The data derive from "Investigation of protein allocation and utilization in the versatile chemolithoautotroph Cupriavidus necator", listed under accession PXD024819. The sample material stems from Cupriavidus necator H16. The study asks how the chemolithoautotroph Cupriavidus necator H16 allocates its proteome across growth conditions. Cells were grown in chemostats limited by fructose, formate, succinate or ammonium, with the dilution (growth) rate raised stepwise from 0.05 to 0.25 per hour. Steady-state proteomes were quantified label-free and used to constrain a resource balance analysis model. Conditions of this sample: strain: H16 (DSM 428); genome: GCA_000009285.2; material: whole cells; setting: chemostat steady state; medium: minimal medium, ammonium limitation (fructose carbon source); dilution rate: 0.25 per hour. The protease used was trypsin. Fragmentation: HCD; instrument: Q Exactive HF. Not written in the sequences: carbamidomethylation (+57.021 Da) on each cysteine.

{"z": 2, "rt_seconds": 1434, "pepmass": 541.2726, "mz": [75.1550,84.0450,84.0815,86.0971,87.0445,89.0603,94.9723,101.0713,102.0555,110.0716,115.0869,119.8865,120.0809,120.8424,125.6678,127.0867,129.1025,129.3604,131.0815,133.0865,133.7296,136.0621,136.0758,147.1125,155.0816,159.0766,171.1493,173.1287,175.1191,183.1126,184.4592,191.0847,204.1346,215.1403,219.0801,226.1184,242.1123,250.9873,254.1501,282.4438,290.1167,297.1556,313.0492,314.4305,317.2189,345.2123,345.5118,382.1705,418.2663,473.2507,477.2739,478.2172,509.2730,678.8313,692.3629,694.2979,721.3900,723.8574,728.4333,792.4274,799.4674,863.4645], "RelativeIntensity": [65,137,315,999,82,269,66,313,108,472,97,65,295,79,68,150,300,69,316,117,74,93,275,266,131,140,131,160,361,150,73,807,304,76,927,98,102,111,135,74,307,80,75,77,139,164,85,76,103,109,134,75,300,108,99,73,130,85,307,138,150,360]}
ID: M(+15.99)AAAGM(+15.99)VTLGK (99%)
Mods: oxidation on M1 and oxidation on M6; Elemental formula: C44H80N12O15S2; Calculated monoisotopic mass: 1080.5308 Da; Error: -0.1 ppm; Intensity explained: 51%; From protein: Glutamyl-tRNA(Gln) amidotransferase subunit A (gatA, Q0KFF8); Protein positions: 112-122; Species: Cupriavidus necator
Marked peaks: 147.1125 y1, 204.1346 y2, 317.2189 y3, 418.2663 y4, 721.3900 y7, 792.4274 y8, 863.4645 y9, 219.0801 b2, 290.1167 b3, 129.1025 y1-H2O, 728.4333 y8-CH4SO, 799.4674 y9-CH4SO, 155.0816 b2-CH4SO, 226.1184 b3-CH4SO, 297.1556 b4-CH4SO, 191.0847 a2, 509.2730 prec-CH4SO 2+, 84.0815 K-NH3 immonium, 86.0971 L/I immonium